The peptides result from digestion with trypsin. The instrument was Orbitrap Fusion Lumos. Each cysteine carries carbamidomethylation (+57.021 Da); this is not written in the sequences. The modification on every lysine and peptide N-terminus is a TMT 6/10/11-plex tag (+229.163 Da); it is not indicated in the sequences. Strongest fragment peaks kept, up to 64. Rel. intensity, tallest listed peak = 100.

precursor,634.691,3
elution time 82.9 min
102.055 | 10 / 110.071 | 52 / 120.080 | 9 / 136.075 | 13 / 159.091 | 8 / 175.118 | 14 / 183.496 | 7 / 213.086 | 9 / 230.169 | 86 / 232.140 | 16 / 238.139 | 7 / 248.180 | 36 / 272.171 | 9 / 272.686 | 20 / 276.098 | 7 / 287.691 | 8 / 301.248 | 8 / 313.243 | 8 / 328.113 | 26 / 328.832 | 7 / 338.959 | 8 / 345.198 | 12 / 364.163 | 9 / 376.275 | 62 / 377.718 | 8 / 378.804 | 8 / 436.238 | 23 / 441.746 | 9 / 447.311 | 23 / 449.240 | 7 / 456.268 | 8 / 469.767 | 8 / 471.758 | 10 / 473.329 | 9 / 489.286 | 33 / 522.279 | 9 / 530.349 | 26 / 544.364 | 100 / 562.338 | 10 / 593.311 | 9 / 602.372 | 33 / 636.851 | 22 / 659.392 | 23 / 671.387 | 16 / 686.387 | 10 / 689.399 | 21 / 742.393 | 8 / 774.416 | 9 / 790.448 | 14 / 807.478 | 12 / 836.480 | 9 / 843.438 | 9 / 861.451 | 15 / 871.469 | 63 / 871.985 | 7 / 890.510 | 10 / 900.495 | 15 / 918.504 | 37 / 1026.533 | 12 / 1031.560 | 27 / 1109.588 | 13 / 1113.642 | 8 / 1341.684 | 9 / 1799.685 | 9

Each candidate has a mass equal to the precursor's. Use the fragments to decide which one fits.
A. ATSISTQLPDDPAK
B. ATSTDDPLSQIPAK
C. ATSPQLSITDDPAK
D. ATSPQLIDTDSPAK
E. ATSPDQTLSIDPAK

Select A (ATSISTQLPDDPAK). Ion matches (b and y): 13 for A, 5 for B, 7 for C, 5 for D and 6 for E.

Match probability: 99%
Labelled peaks: 376.28 [y1], 447.31 [y2], 544.36 [y3], 272.69 [y3 2+], 659.39 [y4], 774.42 [y5], 871.47 [y6], 436.24 [y6 2+], 489.29 [b3], 602.37 [b4], 689.40 [b5], 790.45 [b6], 918.50 [b7], 742.39 [y12-NH3 2+], 671.39 [b5-H2O], 900.50 [b7-H2O], 890.51 [a7], 213.09 [int PD], 328.11 [int PDD], 230.17 [whole tag]